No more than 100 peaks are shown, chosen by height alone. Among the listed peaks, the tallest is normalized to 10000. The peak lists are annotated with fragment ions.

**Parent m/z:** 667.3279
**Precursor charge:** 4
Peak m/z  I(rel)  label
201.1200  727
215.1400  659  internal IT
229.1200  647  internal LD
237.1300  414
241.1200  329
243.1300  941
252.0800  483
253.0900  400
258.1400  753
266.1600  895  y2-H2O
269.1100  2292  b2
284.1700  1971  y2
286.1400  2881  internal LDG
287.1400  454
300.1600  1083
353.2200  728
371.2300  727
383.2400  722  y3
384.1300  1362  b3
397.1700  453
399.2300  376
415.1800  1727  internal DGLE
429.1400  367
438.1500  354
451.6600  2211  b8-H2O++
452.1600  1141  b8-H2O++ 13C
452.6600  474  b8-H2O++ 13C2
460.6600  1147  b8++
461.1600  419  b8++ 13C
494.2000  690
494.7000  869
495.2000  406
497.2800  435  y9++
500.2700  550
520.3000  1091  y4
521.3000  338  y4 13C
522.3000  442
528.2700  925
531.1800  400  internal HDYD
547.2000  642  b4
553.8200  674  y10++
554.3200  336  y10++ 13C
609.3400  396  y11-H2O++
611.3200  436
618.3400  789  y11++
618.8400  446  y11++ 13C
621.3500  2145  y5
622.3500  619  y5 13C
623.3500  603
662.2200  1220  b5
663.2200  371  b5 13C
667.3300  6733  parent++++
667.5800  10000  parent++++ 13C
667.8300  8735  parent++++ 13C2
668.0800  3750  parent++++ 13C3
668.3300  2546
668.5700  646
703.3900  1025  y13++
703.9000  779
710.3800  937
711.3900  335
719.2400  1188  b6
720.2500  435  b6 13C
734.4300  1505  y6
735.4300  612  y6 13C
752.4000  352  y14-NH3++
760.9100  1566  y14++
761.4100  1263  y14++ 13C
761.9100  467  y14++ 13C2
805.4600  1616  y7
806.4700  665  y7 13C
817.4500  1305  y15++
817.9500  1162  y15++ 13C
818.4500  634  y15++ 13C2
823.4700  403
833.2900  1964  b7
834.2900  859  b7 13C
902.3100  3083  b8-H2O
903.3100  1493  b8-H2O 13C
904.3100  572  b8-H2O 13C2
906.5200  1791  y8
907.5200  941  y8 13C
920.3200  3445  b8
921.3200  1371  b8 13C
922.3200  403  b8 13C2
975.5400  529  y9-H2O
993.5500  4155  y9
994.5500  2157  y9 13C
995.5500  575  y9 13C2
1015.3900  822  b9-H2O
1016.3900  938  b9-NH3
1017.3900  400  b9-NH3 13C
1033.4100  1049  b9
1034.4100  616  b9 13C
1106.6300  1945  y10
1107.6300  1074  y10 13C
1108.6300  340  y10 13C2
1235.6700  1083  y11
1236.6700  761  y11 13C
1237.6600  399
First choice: MHDYDGNSLLDGLELSTAITHVHK
Confidence: very strong
Modified residues: none
Elemental formula: C115H180N32O39S
Calculated mass: 2665.2806 Da
Precursor mass error: +0.7 ppm
Cleavages seen: 20 of 23
Source protein: Multiple coagulation factor deficiency protein 2 homolog (Mcfd2, Q8K5B3)
Taxon: Rattus norvegicus

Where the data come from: Organism(s): Rattus norvegicus. The peptides result from digestion with trypsin. The experiment used Q Exactive HF-X as its mass spectrometer.